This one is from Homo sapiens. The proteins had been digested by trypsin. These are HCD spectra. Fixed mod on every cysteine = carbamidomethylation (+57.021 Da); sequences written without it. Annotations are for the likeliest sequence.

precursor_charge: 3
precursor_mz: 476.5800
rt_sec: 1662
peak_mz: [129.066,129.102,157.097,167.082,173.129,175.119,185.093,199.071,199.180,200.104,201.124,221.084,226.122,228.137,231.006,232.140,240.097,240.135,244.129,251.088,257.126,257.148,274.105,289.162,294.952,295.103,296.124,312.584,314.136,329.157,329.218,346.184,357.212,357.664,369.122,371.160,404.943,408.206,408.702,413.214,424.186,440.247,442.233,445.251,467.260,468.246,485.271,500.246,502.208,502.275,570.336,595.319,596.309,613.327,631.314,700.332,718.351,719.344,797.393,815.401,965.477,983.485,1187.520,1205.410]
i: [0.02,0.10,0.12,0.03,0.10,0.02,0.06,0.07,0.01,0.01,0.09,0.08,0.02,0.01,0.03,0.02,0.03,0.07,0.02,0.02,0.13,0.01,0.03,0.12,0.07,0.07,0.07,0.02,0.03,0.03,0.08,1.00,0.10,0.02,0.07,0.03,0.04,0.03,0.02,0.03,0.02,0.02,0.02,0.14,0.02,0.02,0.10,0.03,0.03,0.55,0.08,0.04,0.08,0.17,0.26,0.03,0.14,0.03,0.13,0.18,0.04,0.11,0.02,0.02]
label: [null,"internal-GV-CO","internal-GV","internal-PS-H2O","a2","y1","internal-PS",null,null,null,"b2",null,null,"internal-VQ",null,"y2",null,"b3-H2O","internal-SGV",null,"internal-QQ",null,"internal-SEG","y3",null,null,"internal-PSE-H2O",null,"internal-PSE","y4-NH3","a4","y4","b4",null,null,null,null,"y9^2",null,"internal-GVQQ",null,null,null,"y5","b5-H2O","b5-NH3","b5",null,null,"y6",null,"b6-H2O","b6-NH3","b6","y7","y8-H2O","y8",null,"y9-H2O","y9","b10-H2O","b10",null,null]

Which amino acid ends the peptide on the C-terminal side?
It is arginine (R).

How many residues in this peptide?
15 residues in total.

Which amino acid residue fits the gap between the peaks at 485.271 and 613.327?
For a gap of 128.056, the match is glutamine (Q), with residue mass 128.059.

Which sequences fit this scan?
LSGVQQPSEGVGGGR (confident)

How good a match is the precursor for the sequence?
The error is +1.2 ppm relative to the theoretical m/z of 476.5794.

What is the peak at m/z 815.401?
You are looking at y9 at m/z 815.401, which corresponds to the last 9 residues (PSEGVGGGR), charge 1+.

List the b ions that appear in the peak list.
b2, b4, b5, b6 and b10.

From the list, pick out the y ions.
y1, y2, y3, y4, y5, y6, y7, y8 and y9.